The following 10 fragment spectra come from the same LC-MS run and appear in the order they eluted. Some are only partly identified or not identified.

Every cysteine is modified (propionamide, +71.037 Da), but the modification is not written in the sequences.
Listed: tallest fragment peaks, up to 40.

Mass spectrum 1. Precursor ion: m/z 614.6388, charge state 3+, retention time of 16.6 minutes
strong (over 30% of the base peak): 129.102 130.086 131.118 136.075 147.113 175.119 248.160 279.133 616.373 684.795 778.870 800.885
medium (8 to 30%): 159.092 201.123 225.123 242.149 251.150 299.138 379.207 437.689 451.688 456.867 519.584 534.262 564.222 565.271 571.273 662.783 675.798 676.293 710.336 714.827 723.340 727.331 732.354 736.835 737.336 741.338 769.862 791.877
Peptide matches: {"LQHLENELTHDIITK and a calcium ion in place of two protons (+37.947 Da), position not fixed by the fragments": "90%"}
Neutral mass: 1840.895 Da
Peak annotations:
y1: 147.113
y2: 248.160
y12²⁺: 732.354
y13²⁺: 800.885
y13³⁺: 534.262
b2: 242.149
b3: 379.207
b7²⁺: 451.688
b11²⁺: 684.795
b12²⁺: 741.338
y1-H2O: 129.102
y1-NH3: 130.086
y13-H2O²⁺: 791.877
b2-NH3: 225.123
HL internal: 251.150

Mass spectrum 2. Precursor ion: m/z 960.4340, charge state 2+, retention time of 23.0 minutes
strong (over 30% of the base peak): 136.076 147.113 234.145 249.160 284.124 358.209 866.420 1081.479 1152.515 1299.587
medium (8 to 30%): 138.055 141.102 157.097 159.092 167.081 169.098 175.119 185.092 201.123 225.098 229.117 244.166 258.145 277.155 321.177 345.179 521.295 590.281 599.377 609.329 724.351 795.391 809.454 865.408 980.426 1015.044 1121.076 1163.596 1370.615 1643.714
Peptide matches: {"LYGSEAFATDFQDS(fo)AAAK": "85%"}
Formula: C85H122N20O31 | Explained intensity: 47% | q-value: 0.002 | Neutral mass: 1918.853 Da | Order not shown by the fragments: L1-Y2, G3-E5, F11-Q12, D13-A17
Peak annotations:
y1: 147.113
y6: 590.281
y8: 865.408
y9: 980.426
y10: 1081.479
y11: 1152.515
y12: 1299.587
y13: 1370.615
y16: 1643.714
b2: 277.155
y2-NH3: 201.123
a2: 249.160
imm Y: 136.076

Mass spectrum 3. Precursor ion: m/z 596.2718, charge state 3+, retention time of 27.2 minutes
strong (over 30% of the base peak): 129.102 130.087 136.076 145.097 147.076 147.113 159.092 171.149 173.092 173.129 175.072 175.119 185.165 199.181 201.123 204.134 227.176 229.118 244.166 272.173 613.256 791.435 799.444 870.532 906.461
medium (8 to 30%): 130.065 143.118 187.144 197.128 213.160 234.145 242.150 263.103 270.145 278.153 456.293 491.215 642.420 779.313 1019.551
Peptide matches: {"VLQLTSWDEDAWASK plus a calcium ion in place of two protons (+37.947 Da), site not determined": "40%"}
Neutral mass: 1785.794 Da
Peak annotations:
y1: 147.113
y2: 234.145
b2: 213.160
y1-H2O: 129.102
y1-NH3: 130.087
y13-NH3²⁺: 779.313
a2: 185.165
imm W: 159.092

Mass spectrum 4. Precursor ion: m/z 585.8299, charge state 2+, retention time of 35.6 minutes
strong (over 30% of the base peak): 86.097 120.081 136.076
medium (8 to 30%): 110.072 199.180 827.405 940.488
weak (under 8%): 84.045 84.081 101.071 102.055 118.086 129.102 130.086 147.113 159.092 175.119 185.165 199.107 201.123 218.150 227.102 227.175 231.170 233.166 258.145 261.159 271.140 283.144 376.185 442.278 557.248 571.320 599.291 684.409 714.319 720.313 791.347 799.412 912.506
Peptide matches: {"GSGFHLDLLLV": "75%"}
Neutral mass: 1169.645 Da
Peak annotations:
y1: 118.086
y2: 231.170
b6: 599.291
b7: 714.319
b8: 827.405
b9: 940.488
a8: 799.412
LL-CO internal: 199.180
LL internal: 227.175
imm L/I: 86.097
imm H: 110.072
imm F: 120.081

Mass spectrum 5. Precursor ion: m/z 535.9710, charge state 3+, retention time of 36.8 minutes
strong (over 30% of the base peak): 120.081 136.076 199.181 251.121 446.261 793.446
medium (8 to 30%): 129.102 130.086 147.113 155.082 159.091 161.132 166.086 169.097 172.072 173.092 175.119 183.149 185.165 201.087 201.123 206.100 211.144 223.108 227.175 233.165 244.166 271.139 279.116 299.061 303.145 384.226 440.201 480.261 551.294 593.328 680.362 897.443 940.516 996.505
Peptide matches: {"LLGNVLVCVLAHHF": "80%"}
Neutral mass: 1604.891 Da
Peak annotations:
y1: 166.086
y2: 303.145
y3: 440.201
y7: 897.443
y8: 996.505
b2: 227.175
a2: 199.181
GNV internal: 271.139
LGNV internal: 384.226
imm F: 120.081

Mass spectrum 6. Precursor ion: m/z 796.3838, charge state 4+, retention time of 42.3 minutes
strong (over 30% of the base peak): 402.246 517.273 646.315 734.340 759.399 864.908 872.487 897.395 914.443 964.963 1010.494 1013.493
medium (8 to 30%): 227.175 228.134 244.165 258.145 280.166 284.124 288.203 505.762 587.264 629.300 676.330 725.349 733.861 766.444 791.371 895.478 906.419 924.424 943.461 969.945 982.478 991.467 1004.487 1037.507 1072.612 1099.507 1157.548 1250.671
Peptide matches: {"DVDKEFYLFPTVFDENESLLLEDNIR and a sodium ion in place of a proton (+21.982 Da), position not fixed by the fragments": "90%"}
Neutral mass: 3181.506 Da
Peak annotations:
y2: 288.203
y3: 402.246
y4: 517.273
y5: 646.315
y6: 759.399
y7: 872.487
y9: 1072.612
y12²⁺: 733.861
y13²⁺: 791.371
y14²⁺: 864.908
y15²⁺: 914.443
y16²⁺: 964.963
y17²⁺: 1013.493
b5: 587.264
b6: 734.340
b7: 897.395
b8: 1010.494
b9: 1157.548
y12-NH3²⁺: 725.349
y17-H2O²⁺: 1004.487
LL internal: 227.175
NI internal: 228.134
KE internal: 258.145

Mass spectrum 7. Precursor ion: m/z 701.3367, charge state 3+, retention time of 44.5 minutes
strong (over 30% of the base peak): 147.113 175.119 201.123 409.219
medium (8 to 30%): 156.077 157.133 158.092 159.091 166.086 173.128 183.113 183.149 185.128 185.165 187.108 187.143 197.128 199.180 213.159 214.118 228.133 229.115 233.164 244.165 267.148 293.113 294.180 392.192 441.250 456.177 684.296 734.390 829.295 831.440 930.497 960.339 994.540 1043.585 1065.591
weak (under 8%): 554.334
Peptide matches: {"DLDSQTM(ox)MVLVNYIFFK + a sodium ion in place of a proton (+21.982 Da) (site open)": "75%", "DLDSQTMM(ox)VLVNYIFFK plus a sodium ion in place of a proton (+21.982 Da), site not determined": "10%"}
The site of the modification is ambiguous.
Neutral mass: 2100.988 Da
Peak annotations (first sequence):
y1: 147.113
y2: 294.180
y3: 441.250
y4: 554.334
y6: 831.440
y7: 930.497
y8: 1043.585
b2: 229.115
b7: 829.295
b8: 960.339
a2: 201.123

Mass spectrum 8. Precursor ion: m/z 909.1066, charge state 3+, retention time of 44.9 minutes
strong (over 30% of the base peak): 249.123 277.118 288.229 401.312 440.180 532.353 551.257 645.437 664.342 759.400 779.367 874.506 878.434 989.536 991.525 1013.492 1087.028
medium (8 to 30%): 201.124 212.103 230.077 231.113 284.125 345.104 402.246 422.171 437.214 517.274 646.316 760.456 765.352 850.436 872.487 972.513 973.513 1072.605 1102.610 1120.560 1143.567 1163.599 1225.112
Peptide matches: {"EFYLFPTVFDENESLLLEDNIR with a sodium ion in place of a proton (+21.982 Da); the site is not settled": "40%"}
Neutral mass: 2724.298 Da
Peak annotations:
y3: 402.246
y4: 517.274
y5: 646.316
y6: 759.400
y7: 872.487
y9: 1072.605
y17²⁺: 1013.492
y18²⁺: 1087.028
y19²⁺: 1143.567
b2: 277.118
b3: 440.180
b3-H2O: 422.171
a2: 249.123
TV internal: 201.124
DN internal: 230.077

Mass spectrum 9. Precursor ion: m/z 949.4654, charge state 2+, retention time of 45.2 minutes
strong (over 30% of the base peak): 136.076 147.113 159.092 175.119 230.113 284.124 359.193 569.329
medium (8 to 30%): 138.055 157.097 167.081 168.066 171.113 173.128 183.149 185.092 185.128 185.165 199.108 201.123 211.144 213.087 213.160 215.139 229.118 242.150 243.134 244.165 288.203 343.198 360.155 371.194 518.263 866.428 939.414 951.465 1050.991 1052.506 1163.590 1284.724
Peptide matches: {"TPYEDGLYLFDIQLPN": "90%"}
Formula: C89H128N18O28 | Explained intensity: 29% | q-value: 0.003 | Neutral mass: 1896.916 Da | Order not shown by the fragments: T1-P2, Y3-Y8, F10-Q13, P15-N16
Peak annotations:
y2: 230.113
y3: 343.198
b2: 199.108
b8: 939.414
b9: 1052.506
y2-NH3: 213.087
a2: 171.113
imm Y: 136.076

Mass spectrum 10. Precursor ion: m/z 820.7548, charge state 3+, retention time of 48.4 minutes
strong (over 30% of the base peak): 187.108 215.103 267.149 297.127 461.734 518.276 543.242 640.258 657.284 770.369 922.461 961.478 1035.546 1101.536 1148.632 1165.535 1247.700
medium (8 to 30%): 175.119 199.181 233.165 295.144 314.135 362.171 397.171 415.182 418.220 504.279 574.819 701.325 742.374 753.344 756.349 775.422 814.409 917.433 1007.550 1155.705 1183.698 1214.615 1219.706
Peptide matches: {"FNRPFLM(ox)IIVPTDTQNIFFM": "90%"}
Formula: C116H174N26O29S2 | Explained intensity: 55% | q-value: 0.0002 | Neutral mass: 2459.243 Da | Order not shown by the fragments: F1-R3, P4-L6, P11-F18, F19-M20
Peak annotations:
y2: 297.127
b3: 418.220
b6: 775.422
b7: 922.461
b7²⁺: 461.734
b8: 1035.546
b8²⁺: 518.276
b9: 1148.632
b9²⁺: 574.819
b10: 1247.700
b10-CH4SO: 1183.698
a8: 1007.550
a10: 1219.706
PTD internal: 314.135
PTDT internal: 415.182
PTDTQ internal: 543.242
PTDTQN internal: 657.284

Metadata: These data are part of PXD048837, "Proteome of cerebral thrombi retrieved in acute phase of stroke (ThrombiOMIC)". Organism(s): Homo sapiens. Sample conditions: material: cerebral thrombus; clinical group: acute ischemic stroke with large vessel occlusion; treatment: mechanical thrombectomy; extract: gel portion 130-40 kDa, in-gel tryptic digest. Proteolytic enzyme: trypsin. Peptides were fragmented with HCD and the spectra were recorded on Q Exactive.